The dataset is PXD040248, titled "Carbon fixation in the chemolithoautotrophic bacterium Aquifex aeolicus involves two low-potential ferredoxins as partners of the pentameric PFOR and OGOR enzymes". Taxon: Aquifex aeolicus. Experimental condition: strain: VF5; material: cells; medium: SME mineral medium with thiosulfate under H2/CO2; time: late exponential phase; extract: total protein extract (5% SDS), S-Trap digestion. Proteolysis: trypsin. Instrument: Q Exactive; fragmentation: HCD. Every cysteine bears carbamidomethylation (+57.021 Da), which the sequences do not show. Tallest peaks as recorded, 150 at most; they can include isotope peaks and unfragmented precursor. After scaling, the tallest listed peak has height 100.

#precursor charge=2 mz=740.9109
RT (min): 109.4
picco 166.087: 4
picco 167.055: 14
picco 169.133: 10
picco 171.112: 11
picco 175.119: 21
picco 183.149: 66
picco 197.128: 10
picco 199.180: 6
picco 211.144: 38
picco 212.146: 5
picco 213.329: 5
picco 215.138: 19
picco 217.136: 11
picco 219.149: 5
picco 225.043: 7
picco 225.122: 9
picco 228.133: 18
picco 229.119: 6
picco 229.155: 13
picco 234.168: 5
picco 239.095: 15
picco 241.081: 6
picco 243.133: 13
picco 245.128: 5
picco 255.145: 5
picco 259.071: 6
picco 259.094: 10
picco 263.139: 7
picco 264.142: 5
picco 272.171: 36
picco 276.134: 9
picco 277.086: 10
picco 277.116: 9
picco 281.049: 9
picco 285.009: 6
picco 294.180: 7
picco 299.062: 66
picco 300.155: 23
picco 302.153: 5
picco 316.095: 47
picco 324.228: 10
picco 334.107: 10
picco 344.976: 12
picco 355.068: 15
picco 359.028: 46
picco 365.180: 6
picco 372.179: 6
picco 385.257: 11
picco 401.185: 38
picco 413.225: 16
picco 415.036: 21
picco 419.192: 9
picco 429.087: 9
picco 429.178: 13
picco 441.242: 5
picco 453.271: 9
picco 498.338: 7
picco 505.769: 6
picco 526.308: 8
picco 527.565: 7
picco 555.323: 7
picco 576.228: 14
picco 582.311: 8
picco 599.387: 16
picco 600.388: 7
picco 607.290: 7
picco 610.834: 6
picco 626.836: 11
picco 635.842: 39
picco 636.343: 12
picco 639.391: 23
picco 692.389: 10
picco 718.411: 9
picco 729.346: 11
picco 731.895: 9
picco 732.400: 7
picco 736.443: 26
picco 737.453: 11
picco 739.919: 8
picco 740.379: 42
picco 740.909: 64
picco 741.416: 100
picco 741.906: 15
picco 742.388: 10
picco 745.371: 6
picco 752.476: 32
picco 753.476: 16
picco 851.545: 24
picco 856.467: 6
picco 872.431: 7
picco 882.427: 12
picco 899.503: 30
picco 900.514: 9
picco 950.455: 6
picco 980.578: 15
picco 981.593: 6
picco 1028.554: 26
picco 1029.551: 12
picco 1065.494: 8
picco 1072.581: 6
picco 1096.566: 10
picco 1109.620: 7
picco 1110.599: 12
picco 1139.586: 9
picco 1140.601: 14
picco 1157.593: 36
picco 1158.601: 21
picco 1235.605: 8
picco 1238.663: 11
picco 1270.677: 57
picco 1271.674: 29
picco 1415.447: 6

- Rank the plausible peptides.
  {"PILEEYHTLIPR": "very high, 99%"}

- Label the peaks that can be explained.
  y1 = 175.119, y2 = 272.171, y3 = 385.257, y4 = 498.338, y5 = 599.387, y6 = 736.443, y7 = 899.503, y8 = 1028.554, y9 = 1157.593, y10 = 1270.677, y10++ = 635.842, y11++ = 692.389, b2 = 211.144, b3 = 324.228, b4 = 453.271, b5 = 582.311, b6 = 745.371, b7 = 882.427, b9 = 1096.566, y2-NH3 = 255.145, y8-H2O++ = 505.769, y9-H2O = 1139.586, y10-H2O++ = 626.836, a2 = 183.149, precursor-H2O++ = 731.895, precursor++ = 740.909, internal LEE = 372.179, b2 iso1 = 212.146, y5 iso1 = 600.388, y10++ iso1 = 636.343, precursor-H2O++ iso1 = 732.400, precursor++ iso1 = 741.416, y7 iso1 = 900.514, y8 iso1 = 1029.551, y9 iso1 = 1158.601, y10 iso1 = 1271.674

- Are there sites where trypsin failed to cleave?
  No.

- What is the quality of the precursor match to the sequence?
  Against the calculated m/z of 740.9116, the error is -0.9 ppm.